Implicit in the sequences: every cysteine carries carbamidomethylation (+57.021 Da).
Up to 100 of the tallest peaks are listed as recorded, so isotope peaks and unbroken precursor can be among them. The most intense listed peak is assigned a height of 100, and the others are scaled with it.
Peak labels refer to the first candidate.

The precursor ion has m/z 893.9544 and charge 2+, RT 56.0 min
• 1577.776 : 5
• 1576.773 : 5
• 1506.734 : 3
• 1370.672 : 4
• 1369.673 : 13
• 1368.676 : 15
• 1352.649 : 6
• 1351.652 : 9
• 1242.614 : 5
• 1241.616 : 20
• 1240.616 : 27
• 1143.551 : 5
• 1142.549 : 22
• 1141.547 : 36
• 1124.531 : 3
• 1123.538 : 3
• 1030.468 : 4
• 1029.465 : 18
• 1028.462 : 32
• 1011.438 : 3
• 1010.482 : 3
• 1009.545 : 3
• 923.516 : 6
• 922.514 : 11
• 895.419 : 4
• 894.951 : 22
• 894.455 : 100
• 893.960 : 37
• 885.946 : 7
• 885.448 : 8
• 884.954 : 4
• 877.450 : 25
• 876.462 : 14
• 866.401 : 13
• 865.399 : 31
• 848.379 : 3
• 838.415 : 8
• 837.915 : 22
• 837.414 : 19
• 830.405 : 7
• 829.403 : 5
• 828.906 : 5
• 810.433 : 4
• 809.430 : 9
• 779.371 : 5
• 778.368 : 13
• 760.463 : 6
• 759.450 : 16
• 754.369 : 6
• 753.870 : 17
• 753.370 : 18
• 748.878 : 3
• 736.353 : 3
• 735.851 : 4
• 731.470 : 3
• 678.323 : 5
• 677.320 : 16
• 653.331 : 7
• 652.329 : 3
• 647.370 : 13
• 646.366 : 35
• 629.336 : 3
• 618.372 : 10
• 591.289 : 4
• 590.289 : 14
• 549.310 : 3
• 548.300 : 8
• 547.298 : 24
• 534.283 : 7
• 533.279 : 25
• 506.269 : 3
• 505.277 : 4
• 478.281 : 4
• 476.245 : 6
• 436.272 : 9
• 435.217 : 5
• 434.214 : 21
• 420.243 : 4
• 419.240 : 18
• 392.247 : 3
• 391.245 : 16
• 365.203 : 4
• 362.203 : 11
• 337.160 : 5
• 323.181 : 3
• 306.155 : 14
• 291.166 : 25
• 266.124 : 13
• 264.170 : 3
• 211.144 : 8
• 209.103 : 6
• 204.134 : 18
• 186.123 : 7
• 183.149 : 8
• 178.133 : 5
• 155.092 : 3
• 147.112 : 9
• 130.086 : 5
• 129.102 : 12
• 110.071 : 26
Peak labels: 147.112 (y1) | 204.134 (y2) | 291.166 (y3) | 362.203 (y4) | 476.245 (y5) | 590.289 (y7) | 677.320 (y8) | 778.368 (y9) | 865.399 (y10) | 1028.462 (y11) | 1141.547 (y12) | 1240.616 (y13) | 1368.676 (y14) | 753.370 (y15^2+) | 1576.773 (y16) | 837.414 (y17^2+) | 211.144 (b2) | 419.240 (b4) | 547.298 (b5) | 646.366 (b6) | 759.450 (b7) | 922.514 (b8) | 1009.545 (b9) | 505.277 (b9^2+) | 748.878 (b15^2+) | 129.102 (y1-H2O) | 130.086 (y1-NH3) | 186.123 (y2-H2O) | 848.379 (y10-NH3) | 1011.438 (y11-NH3) | 1123.538 (y12-H2O) | 1351.652 (y14-NH3) | 828.906 (y17-NH3^2+) | 264.170 (b3-H2O) | 629.336 (b6-NH3) | 183.149 (a2) | 391.245 (a4) | 618.372 (a6) | 884.954 (precursor-H2O^2+) | 885.448 (precursor-NH3^2+) | 893.960 (precursor^2+) | 209.103 (internal AH) | 266.124 (internal HQ) | 306.155 (internal PAH) | 337.160 (internal AHQ) | 434.214 (internal PAHQ) | 533.279 (internal PAHQV) | 110.071 (Imm-H) | 392.247 (a4 13C) | 420.243 (b4 13C) | 435.217 (internal PAHQ 13C) | 534.283 (internal PAHQV 13C) | 548.300 (b5 13C) | 591.289 (y7 13C) | 647.370 (b6 13C) | 678.323 (y8 13C) | 753.870 (y15^2+ 13C) | 754.369 (y15^2+ 13C2) | 779.371 (y9 13C) | 829.403 (y17-NH3^2+ 13C) | 837.915 (y17^2+ 13C) | 838.415 (y17^2+ 13C2) | 866.401 (y10 13C) | 885.946 (precursor-NH3^2+ 13C) | 923.516 (b8 13C) | 1029.465 (y11 13C) | 1030.468 (y11 13C2) | 1142.549 (y12 13C) | 1143.551 (y12 13C2) | 1241.616 (y13 13C) | 1242.614 (y13 13C2) | 1352.649 (y14-NH3 13C) | 1369.673 (y14 13C) | 1370.672 (y14 13C2) | 1577.776 (y16 13C)
Ranked matches:
  IPAHQVLYSTSGGNASGK | 0.99
Modifications: none
Mass error: -3.8 ppm
Matched intensity: 78%
Backbone bonds with an ion: 16 of 17
Source protein: Myoferlin (Myof, Q69ZN7)
Protein's organism: Mus musculus
Observed mass: 1785.894 Da

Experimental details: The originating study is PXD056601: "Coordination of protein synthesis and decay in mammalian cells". The sample was taken from Mus musculus. Proteolysis was carried out with trypsin. Instrument: Orbitrap Exploris 480, HCD.